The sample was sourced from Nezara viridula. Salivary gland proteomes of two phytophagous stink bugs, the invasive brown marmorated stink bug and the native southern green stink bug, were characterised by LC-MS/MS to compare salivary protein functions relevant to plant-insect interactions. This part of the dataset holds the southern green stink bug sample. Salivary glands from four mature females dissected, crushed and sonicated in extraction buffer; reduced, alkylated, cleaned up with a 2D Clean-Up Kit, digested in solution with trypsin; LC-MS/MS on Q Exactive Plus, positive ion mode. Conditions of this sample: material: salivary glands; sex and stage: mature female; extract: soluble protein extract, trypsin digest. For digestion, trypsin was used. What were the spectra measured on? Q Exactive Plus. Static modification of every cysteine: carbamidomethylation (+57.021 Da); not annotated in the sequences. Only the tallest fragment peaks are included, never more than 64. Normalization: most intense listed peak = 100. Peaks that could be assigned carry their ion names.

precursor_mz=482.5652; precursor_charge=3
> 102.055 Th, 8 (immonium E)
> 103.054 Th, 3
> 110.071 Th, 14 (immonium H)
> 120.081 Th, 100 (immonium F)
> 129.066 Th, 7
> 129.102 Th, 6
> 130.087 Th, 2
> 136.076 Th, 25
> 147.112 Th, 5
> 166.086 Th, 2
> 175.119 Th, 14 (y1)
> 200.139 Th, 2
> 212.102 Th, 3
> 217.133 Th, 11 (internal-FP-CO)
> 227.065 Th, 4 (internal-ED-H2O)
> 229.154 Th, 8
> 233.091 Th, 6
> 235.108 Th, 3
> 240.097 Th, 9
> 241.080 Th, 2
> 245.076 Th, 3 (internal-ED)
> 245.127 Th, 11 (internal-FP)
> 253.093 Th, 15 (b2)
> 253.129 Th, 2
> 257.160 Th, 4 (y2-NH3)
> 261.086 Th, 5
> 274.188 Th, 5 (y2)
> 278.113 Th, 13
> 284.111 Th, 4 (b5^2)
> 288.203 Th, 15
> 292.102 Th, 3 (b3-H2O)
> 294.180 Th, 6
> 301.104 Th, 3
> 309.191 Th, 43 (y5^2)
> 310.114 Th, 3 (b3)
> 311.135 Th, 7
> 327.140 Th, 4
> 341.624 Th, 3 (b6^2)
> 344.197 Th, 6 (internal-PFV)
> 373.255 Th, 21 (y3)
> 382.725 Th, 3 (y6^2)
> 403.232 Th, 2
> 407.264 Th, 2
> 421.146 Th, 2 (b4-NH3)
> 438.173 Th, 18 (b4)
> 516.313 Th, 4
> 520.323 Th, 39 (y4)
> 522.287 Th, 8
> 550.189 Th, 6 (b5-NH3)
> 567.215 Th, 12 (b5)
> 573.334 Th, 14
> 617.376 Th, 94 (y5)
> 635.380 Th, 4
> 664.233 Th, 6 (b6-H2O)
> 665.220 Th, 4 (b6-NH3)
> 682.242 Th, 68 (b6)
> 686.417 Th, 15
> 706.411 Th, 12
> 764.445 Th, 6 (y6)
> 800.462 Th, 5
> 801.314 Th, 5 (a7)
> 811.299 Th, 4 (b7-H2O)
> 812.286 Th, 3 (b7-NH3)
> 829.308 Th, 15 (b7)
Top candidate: HDGQEDFPFVVR (99%)
PTMs: none
Theoretical neutral mass: 1444.6735 Da
Mass error: +0.2 ppm
Explained intensity: 73%
Bond coverage: 10 of 11
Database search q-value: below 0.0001
Organism: Nezara viridula
Measured neutral mass: 1444.674 Da
Residues the ladder does not order: H1-D2
Probable second peptide in the scan: YNLGLDLR, 2+, precursor 482.27. Ions: b2 278.113, y2 288.203, y3 403.232, y4 516.313, y5 573.334, y6 686.417, y7 800.462